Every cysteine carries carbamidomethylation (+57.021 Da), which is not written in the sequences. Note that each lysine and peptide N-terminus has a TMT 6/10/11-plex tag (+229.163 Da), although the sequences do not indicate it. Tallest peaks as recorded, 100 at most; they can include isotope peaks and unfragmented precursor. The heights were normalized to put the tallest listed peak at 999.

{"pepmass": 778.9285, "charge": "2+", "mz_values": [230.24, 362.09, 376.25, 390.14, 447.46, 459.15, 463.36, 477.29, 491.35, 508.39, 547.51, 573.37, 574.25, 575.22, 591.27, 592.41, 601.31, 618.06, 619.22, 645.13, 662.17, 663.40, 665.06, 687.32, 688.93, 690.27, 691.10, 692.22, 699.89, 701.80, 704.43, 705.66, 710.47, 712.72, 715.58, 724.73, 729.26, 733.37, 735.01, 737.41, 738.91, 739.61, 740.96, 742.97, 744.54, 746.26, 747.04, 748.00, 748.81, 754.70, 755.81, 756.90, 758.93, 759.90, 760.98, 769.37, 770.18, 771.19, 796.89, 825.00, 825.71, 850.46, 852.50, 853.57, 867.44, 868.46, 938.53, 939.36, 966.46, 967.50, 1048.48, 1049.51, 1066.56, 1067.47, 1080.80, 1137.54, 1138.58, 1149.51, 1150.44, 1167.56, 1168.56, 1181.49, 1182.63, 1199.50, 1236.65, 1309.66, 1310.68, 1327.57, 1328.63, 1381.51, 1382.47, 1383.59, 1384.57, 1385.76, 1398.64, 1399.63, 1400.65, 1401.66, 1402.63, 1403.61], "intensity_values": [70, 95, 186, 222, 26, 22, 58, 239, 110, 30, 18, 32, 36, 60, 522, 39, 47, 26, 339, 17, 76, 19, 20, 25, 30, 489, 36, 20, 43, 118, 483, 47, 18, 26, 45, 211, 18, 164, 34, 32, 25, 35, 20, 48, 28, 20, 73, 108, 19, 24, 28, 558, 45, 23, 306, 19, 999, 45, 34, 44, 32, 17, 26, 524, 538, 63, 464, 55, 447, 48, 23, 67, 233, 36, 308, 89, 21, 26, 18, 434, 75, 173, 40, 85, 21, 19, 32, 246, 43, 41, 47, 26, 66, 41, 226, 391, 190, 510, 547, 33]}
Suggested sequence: CTQAYLNTK - 0.99
Modified residues: only the fixed ones
Chemical formula: C62[13C]8H115N15[15N]2O20S
Precursor error: -0.6 ppm
Explained intensity: 51%
Backbone bonds with an ion: 8 of 8
Protein match: Nucleolar complex protein 2 (NOC2, P39744)
Precursor neutral mass: 1555.842 Da
Peak identities: 376.25 is y1; 477.29 is y2; 704.43 is y4; 867.44 is y5; 938.53 is y6; 1066.56 is y7; 1167.56 is y8; 390.14 is b1; 491.35 is b2; 619.22 is b3; 690.27 is b4; 966.46 is b6; 1181.49 is b8; 573.37 is y3-H2O; 574.25 is y3-NH3; 687.32 is y4-NH3; 850.46 is y5-NH3; 1048.48 is y7-H2O; 1049.51 is y7-NH3; 1149.51 is y8-H2O; 601.31 is b3-H2O; 362.09 is a1; 463.36 is a2; 591.27 is a3 or y3; 770.18 is parent-H2O++; 691.10 is b4 13C; 868.46 is y5 13C; 939.36 is y6 13C; 967.50 is b6 13C; 1067.47 is y7 13C; 1150.44 is y8-H2O 13C; 1168.56 is y8 13C; 1182.63 is b8 13C

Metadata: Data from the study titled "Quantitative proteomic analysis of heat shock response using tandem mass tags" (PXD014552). The origin of the sample is Saccharomyces cerevisiae. Yeast proteome changes during the heat shock response were quantified with TMT 2-plex labelling to assess the precision of peptide-level quantitation using multinotch MS3. Each labelled mix combines two conditions, was fractionated by basic-pH reversed-phase chromatography, and was analysed as a series of fractions; three such experiments were run. Experimental condition: run type: fraction series; method: TMT 2-plex, multinotch SPS-MS3, Orbitrap Fusion; fraction: fraction 19. Low-resolution MS/MS; allow 0.5 m/z on fragment masses.